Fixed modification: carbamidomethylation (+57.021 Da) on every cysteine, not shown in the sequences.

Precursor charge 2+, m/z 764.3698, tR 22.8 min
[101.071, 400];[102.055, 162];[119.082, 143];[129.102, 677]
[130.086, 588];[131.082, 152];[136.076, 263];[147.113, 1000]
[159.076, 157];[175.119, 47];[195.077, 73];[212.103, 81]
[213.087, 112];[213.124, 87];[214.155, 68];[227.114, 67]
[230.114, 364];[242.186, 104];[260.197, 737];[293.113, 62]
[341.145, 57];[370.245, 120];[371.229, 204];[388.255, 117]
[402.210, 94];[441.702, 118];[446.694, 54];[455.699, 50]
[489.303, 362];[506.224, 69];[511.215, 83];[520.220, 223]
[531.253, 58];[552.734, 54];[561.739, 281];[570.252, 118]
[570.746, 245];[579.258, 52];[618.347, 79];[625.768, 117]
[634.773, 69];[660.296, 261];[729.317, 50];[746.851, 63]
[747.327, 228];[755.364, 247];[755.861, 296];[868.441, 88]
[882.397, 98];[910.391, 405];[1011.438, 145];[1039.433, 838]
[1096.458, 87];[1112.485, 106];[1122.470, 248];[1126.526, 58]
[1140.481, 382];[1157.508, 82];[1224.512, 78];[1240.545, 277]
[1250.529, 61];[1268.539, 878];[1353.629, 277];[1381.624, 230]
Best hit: SASREESYETQIK (confidence 0.99)
Mods: none; Chemical formula: C63H102N18O26; Theoretical neutral mass: 1526.7213 Da; Precursor mass error: +2.5 ppm; Intensity explained: 90%; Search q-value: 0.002; Source protein: Tropomyosin (A0A1I8HY95); Taxon: Macrostomum lignano; Neutral mass: 1526.725 Da; Peptide ends: one end was not made by the enzyme
Fragment matches:
[101.071, 400] imm(Q);[102.055, 162] imm(E);[119.082, 143] unknown;[129.102, 677] y1-18
[130.086, 588] y1-17;[131.082, 152] a2;[136.076, 263] imm(Y);[147.113, 1000] y1
[159.076, 157] b2;[175.119, 47] unknown;[195.077, 73] unknown;[212.103, 81] internal TQ-18
[213.087, 112] unknown;[213.124, 87] unknown;[214.155, 68] unknown;[227.114, 67] unknown
[230.114, 364] internal TQ;[242.186, 104] y2-18;[260.197, 737] y2;[293.113, 62] internal YE
[341.145, 57] unknown;[370.245, 120] y3-18;[371.229, 204] y3-17;[388.255, 117] y3
[402.210, 94] b4;[441.702, 118] unknown;[446.694, 54] b8-18^2;[455.699, 50] b8^2
[489.303, 362] y4;[506.224, 69] unknown;[511.215, 83] b9-18^2;[520.220, 223] b9^2
[531.253, 58] b5;[552.734, 54] unknown;[561.739, 281] b10-18^2;[570.252, 118] unknown
[570.746, 245] b10^2;[579.258, 52] unknown;[618.347, 79] y5;[625.768, 117] b11-18^2
[634.773, 69] b11^2;[660.296, 261] b6;[729.317, 50] b7-18;[746.851, 63] unknown
[747.327, 228] b7;[755.364, 247] precursor-18^2;[755.861, 296] precursor-17^2;[868.441, 88] y7
[882.397, 98] a8;[910.391, 405] b8;[1011.438, 145] a9;[1039.433, 838] b9
[1096.458, 87] unknown;[1112.485, 106] a10;[1122.470, 248] b10-18;[1126.526, 58] y9
[1140.481, 382] b10;[1157.508, 82] unknown;[1224.512, 78] unknown;[1240.545, 277] a11
[1250.529, 61] b11-18;[1268.539, 878] b11;[1353.629, 277] a12;[1381.624, 230] b12

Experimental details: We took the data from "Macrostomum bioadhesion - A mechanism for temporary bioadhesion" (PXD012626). Biological source: Macrostomum lignano. Conditions of this sample: strain: DV1. Proteins were digested with trypsin. Data were collected with HCD fragmentation on Q Exactive.